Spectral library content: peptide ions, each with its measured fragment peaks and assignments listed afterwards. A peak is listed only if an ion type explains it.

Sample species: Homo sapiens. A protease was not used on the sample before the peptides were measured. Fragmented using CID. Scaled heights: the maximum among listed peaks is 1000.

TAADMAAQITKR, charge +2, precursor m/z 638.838
<pre>
359.154 <203> = b4
404.257 <383> = y3
459.762 <260> = y8++
517.268 <358> = y9++
517.344 <283> = y4
543.219 <200> = b6-H2O
552.797 <860> = y10++
561.224 <134> = b6
630.322 <225> = precursor-NH3++
645.397 <170> = y5
716.440 <1000> = y6
787.479 <949> = y7
918.524 <544> = y8
1033.550 <301> = y9
</pre>
Probability correct: 0.99

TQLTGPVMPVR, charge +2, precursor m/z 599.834
<pre>
230.114 <538> = b2
343.196 <330> = b3
371.240 <522> = y3
426.233 <163> = b4-H2O
444.245 <365> = b4
483.252 <179> = b5-H2O
485.280 <149> = y9++
501.264 <224> = b5
590.829 <648> = precursor-H2O++
697.389 <127> = b7
698.402 <591> = y6
755.424 <645> = y7
856.471 <1000> = y8
969.556 <943> = y9
</pre>
Probability correct: 0.99

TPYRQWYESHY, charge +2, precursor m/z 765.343
<pre>
301.128 <215> = y2-H2O
319.138 <395> = y2
406.171 <375> = y3
517.200 <267> = y4-H2O
518.264 <126> = b4
535.211 <234> = y4
584.761 <225> = y8++
665.804 <666> = b10-H2O++
666.302 <908> = y9++
674.808 <905> = b10++
698.275 <192> = y5
756.338 <803> = precursor-H2O++
832.405 <365> = b6
995.468 <494> = b7
1124.515 <1000> = b8
1193.529 <296> = b9-H2O
1211.559 <853> = b9
</pre>
Probability correct: 0.99

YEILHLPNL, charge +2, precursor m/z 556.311
<pre>
265.118 <454> = a2
293.113 <664> = b2
343.199 <414> = y3
406.195 <171> = b3
456.282 <250> = y4
482.243 <114> = b8-NH3++
490.762 <1000> = b8++
547.299 <120> = precursor-H2O++
547.799 <642> = precursor-NH3++
593.337 <216> = y5
656.339 <190> = b5
706.418 <349> = y6
769.422 <618> = b6
819.508 <895> = y7
980.503 <166> = b8
</pre>
Probability correct: 0.99